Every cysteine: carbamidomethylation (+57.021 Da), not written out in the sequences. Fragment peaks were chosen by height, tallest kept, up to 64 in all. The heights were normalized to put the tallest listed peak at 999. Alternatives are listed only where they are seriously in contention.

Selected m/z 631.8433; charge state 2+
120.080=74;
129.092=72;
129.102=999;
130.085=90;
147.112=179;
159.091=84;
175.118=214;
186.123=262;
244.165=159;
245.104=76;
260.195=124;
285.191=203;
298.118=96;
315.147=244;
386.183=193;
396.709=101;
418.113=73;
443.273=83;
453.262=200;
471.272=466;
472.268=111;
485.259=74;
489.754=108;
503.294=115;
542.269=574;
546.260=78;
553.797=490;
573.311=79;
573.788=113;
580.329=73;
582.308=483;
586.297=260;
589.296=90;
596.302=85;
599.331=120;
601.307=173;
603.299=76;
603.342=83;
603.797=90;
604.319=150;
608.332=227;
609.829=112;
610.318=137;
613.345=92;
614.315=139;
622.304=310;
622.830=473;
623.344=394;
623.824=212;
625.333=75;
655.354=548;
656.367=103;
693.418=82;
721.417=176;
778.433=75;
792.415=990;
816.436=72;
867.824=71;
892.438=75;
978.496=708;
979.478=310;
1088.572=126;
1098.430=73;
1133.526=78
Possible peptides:
- VGKWHLGFYR [very high, 99%]
Mods: none
Chemical formula: C62H87N17O12
Theoretical neutral mass: 1261.6720 Da
Matched intensity: 61%
Cleavages seen: 8 of 9
Measured neutral mass: 1261.672 Da
Peak labels:
| m/z | ion |
|---|---|
| 175.118 | y1 |
| 485.259 | y3 |
| 542.269 | y4 |
| 655.354 | y5 |
| 792.415 | y6 |
| 396.709 | y6^2 |
| 978.496 | y7 |
| 489.754 | y7^2 |
| 553.797 | y8^2 |
| 582.308 | y9^2 |
| 285.191 | b3 |
| 471.272 | b4 |
| 608.332 | b5 |
| 721.417 | b6 |
| 778.433 | b7 |
| 1088.572 | b9 |
| 573.788 | y9-NH3^2 |
| 453.262 | b4-H2O |
| 129.102 | a2 |
| 443.273 | a4 |
| 693.418 | a6 |
| 622.830 | p-H2O^2 |
| 186.123 | int. GK |
| 120.080 | F immonium |
| 159.091 | W immonium |

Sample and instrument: Recorded for this sample: run type: standard. Fragmentation method: HCD. Sample: chemically synthesised peptides.